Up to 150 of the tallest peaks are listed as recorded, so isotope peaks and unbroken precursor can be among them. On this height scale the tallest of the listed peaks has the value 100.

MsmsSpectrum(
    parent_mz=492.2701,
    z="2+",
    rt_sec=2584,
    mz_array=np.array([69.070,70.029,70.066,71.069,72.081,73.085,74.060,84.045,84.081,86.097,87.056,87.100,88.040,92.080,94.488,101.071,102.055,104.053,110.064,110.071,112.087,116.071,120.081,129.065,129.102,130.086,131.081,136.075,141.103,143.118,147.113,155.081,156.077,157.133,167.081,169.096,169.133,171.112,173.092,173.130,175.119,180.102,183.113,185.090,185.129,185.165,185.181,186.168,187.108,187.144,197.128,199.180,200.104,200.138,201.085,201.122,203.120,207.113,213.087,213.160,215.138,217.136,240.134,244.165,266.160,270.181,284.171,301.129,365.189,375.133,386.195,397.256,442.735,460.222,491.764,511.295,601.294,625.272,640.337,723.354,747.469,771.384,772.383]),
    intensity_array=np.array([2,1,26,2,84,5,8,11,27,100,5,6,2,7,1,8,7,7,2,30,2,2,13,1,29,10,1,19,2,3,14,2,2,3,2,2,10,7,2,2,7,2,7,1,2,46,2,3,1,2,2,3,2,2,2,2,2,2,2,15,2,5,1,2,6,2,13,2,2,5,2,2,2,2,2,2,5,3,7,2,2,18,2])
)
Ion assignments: 147.113 -> y1, 284.171 -> y2, 397.256 -> y3, 511.295 -> y4, 640.337 -> y5, 771.384 -> y6, 386.195 -> y6++, 442.735 -> y7++, 213.160 -> b2, 129.102 -> y1-H2O, 130.086 -> y1-NH3, 266.160 -> y2-H2O, 185.165 -> a2, 375.133 -> int MEN, 72.081 -> imm V, 84.045 -> imm E-H2O, 84.081 -> imm K-NH3, 86.097 -> imm L/I, 87.056 -> imm N, 102.055 -> imm E, 104.053 -> imm M, 110.071 -> imm H, 73.085 -> imm V 13C, 87.100 -> imm L/I 13C, 186.168 -> a2 13C, 772.383 -> y6 13C
Match: VLMENIHK
ID confidence: very high, 99%
Other candidates: none
PTMs: none; Calculated mass: 982.5270 Da; Precursor error: -1.4 ppm; Intensity explained: 69%; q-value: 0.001; Neutral mass: 982.526 Da; Order not shown by the fragments: none

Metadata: Proteins were proteolysed with trypsin. Instrument of acquisition: Orbitrap Fusion.